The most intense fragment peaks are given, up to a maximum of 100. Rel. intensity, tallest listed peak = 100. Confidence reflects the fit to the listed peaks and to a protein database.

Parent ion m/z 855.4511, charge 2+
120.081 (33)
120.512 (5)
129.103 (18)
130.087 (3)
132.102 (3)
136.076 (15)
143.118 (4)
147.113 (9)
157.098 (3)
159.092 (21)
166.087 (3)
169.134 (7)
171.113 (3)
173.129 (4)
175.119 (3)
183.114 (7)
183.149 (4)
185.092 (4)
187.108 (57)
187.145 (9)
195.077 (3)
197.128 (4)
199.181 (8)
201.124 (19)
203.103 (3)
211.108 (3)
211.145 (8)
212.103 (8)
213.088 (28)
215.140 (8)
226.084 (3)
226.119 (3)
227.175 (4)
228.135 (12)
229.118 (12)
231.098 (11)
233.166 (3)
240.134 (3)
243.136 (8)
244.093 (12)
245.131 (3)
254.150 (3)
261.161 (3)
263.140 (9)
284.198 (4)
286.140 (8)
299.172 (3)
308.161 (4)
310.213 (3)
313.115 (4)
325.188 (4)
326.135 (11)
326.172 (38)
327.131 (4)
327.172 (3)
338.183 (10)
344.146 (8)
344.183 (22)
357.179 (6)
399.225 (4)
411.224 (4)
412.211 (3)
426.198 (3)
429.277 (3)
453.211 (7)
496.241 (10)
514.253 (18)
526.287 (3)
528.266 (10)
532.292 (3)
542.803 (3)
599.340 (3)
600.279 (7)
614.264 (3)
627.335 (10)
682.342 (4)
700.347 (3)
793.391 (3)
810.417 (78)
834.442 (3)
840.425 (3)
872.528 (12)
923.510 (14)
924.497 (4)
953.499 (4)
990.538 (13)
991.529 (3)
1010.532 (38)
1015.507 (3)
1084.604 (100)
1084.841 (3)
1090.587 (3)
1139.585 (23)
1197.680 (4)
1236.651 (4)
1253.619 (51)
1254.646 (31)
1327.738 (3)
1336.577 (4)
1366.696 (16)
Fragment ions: 810.417 y6 | 1253.619 y10 | 326.172 b3-H2O | 1010.532 y8 | 120.081 F immonium | 213.088 b2-H2O | 1139.585 y9 | 344.183 b3 | 1366.696 y11 | 136.076 Y immonium | 923.510 y7 | 231.098 b2 | 338.183 y2 | 453.211 y3 | 600.279 y4 | 357.179 internal LNE | 682.342 b6-H2O | 532.292 internal LFDR | 203.103 a2 | 700.347 b6 | 793.391 y6-NH3
First choice: ETLLNESLPLFDRY, 99%
Modified residues: none; Elemental formula: C78H120N18O25; Calculated mass: 1708.8672 Da; Share of listed intensity explained: 40%; Cleavages seen: 10 of 13; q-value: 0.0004; Taxon: Nematostella vectensis; Measured neutral mass: 1708.888 Da; Peptide ends: one end was not made by the enzyme; Residues the ladder does not order: E1-T2, P9-L10, R13-Y14

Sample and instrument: The sample was sourced from Nematostella vectensis. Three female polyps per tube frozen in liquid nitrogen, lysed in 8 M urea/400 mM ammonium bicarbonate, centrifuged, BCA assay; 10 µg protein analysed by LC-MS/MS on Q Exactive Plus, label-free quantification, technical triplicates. Sample details: material: whole polyps (3 females pooled); strain: North Carolina population; treatment: control (20 °C, normal conditions). Protease for the digest: trypsin. Peptide fragmentation: HCD.